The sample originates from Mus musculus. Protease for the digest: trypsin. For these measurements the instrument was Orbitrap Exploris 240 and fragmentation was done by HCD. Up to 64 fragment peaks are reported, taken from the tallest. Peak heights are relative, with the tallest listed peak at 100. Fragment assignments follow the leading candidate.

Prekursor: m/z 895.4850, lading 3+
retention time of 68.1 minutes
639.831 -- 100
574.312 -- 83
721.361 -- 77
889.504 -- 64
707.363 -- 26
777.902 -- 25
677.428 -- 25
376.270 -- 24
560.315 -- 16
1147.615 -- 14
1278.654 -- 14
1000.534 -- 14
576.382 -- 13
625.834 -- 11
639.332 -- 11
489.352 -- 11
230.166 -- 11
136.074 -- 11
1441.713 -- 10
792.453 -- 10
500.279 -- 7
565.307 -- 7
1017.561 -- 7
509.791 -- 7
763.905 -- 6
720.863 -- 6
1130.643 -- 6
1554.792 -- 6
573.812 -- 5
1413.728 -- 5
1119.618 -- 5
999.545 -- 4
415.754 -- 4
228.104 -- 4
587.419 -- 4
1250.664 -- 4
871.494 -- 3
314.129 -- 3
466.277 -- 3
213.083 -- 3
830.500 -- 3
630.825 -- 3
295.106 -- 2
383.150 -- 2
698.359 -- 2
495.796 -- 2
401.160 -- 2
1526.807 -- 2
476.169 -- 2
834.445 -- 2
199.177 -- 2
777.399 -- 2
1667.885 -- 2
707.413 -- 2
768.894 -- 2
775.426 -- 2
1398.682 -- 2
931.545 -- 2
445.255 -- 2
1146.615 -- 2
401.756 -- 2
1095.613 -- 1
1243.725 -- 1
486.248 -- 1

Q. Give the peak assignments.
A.
376.270	y1+
489.352	y2+
576.382	y3+
677.428	y4+
792.453	y5+
889.504	y6+
445.255	y6++
1017.561	y7+
1130.643	y8+
1243.725	y9+
587.419	b1+
830.500	b4+
415.754	b4++
931.545	b5+
466.277	b5++
509.791	b6++
1147.615	b7+
574.312	b7++
1278.654	b8+
639.831	b8++
1441.713	b9+
721.361	b9++
1554.792	b10+
777.902	b10++
1667.885	b11+
834.445	b11++
775.426	y5-NH3+
871.494	y6-H2O+
999.545	y7-H2O+
1000.534	y7-NH3+
500.279	y7-H2O++
565.307	b7-H2O++
630.825	b8-H2O++
768.894	b10-H2O++
1119.618	a7+
1250.664	a8+
1413.728	a9+
1526.807	a10+
213.083	internal PD
295.106	internal MY
314.129	internal PDT
401.160	internal PDTS
136.074	Y immonium
230.166	whole tag

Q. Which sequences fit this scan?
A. [TMT6plex]-K[TMT6plex]GGETSEMYLIQPDTSIK[TMT6plex]
Confidence: 99%
Runners-up: nothing close

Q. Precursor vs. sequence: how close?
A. Taking 895.4976 as the calculated m/z, the error equals -14.1 ppm.